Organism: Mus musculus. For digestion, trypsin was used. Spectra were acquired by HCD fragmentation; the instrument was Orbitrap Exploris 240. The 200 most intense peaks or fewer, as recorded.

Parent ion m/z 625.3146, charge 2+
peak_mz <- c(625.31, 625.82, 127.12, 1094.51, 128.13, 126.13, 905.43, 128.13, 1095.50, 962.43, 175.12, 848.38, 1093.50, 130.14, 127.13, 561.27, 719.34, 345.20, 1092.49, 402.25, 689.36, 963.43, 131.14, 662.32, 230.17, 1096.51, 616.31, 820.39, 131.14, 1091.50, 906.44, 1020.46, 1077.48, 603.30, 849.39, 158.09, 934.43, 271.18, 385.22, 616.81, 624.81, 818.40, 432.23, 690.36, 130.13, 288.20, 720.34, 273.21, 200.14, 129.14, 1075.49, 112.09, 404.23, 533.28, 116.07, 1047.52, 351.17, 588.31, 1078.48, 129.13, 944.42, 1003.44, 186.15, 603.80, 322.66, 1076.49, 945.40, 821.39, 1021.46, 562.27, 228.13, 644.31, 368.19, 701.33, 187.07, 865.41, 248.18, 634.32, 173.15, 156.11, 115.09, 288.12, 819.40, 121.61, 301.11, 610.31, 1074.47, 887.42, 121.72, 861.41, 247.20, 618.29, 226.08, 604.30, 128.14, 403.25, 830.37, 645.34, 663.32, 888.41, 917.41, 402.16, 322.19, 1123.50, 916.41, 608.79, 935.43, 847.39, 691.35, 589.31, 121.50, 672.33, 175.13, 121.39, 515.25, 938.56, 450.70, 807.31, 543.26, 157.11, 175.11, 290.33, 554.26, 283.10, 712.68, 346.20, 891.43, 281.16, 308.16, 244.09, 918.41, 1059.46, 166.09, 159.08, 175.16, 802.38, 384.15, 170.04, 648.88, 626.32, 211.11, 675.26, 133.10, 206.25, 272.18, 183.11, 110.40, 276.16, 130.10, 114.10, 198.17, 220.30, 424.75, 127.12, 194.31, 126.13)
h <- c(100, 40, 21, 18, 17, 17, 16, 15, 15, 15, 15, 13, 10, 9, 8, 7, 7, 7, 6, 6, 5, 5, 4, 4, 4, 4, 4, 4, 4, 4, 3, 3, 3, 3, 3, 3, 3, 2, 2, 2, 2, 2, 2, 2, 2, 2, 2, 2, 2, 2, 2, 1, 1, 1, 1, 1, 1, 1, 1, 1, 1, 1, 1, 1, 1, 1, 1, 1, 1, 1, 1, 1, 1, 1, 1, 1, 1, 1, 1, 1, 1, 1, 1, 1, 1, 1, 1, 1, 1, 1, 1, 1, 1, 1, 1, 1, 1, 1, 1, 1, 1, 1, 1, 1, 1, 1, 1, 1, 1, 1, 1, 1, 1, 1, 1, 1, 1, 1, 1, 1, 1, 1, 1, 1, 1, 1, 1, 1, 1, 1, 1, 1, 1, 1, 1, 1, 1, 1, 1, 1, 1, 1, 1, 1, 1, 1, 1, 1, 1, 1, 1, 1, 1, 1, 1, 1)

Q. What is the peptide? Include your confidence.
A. {"(+229.16)-DSETGENIR": "99%"}

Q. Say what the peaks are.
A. prec++ 625.31, prec++ isotope 625.82, reporter 127.12, reporter 128.13, reporter 126.13, y8 905.43, reporter 128.13, b7 962.43, y1 175.12, b6 848.38, reporter 130.14, reporter 127.13, b3 561.27, b5 719.34, b1 345.20, y3 402.25, y6 689.36, b7 isotope 963.43, reporter 131.14, b4 662.32, cleaved tag 230.17, prec-H2O++ 616.31, a6 820.39, reporter 131.14, y8 isotope 906.44, b6 isotope 849.39, y1-NH3 158.09, a7 934.43, y2-NH3 271.18, y3-NH3 385.22, prec-H2O++ isotope 616.81, y7 818.40, b2 432.23, y6 isotope 690.36, reporter 130.13, y2 288.20, b5 isotope 720.34, int(NI-CO) 200.14, reporter 129.14, immonium R-NH3 112.09, a2 404.23, a3 533.28, y5 588.31, reporter 129.13, b7-H2O 944.42, b7-NH3 945.40, a6 isotope 821.39, b3 isotope 562.27, int(NI) 228.13, b4-H2O 644.31, b5-H2O 701.33, int(GE) 187.07, a4 634.32, int(ETG) 288.12, y7 isotope 819.40, int(GEN) 301.11, y8-H2O 887.42, int(EN-H2O) 226.08, reporter 128.14, y3 isotope 403.25, b6-H2O 830.37, b4 isotope 663.32, y8-NH3 888.41, int(TGEN) 402.16, a7 isotope 935.43, a5 691.35, y5 isotope 589.31, y6-NH3 672.33, b3-H2O 543.26, y1-H2O 157.11, int(GEN-H2O) 283.10, b1 isotope 346.20, int(EN) 244.09, int(TG) 159.08, prec++ 2nd isotope 626.32, y2-NH3 isotope 272.18, reporter 127.12, reporter 126.13

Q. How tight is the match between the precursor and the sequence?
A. theoretical_mz=625.3147; error=-0.2 ppm.

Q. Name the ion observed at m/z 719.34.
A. That's b5 at m/z 719.34, in other words the first 5 residues (DSETG), charge 1+.

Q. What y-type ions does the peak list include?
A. y1, y2, y3, y5, y6, y7 and y8.